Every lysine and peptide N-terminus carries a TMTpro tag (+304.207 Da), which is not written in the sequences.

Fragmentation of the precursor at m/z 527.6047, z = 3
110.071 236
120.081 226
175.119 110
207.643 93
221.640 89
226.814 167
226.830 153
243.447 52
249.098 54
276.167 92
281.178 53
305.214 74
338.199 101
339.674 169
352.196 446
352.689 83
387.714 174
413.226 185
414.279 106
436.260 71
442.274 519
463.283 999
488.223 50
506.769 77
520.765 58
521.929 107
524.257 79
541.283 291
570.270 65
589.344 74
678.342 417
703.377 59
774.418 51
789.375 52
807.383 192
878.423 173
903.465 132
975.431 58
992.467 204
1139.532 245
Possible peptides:
1. HFNAEHQHTR | confident
Modifications: only the fixed ones
Formula: C62[13C]7H102N22[15N]2O19
Monoisotopic mass: 1579.7929 Da
Precursor error: -0.4 ppm
Residues the ladder does not order: none
Labelled peaks:
y1	175.119
y2	276.167
y3	413.226
y4	541.283
y5	678.342
y5 2+	339.674
y6	807.383
y7	878.423
y8	992.467
y9	1139.532
y9 2+	570.270
b1	442.274
b1 2+	221.640
b2	589.344
b3	703.377
b3 2+	352.196
b4	774.418
b4 2+	387.714
b5	903.465
b6 2+	520.765
y4-NH3	524.257
y6-H2O	789.375
y8-NH3	975.431
y8-NH3 2+	488.223
a1	414.279
p-NH3 3+	521.929
immonium H	110.071
immonium F	120.081
intact tag	305.214

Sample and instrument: Digestion was done with trypsin. Instrument used: Orbitrap Fusion Lumos.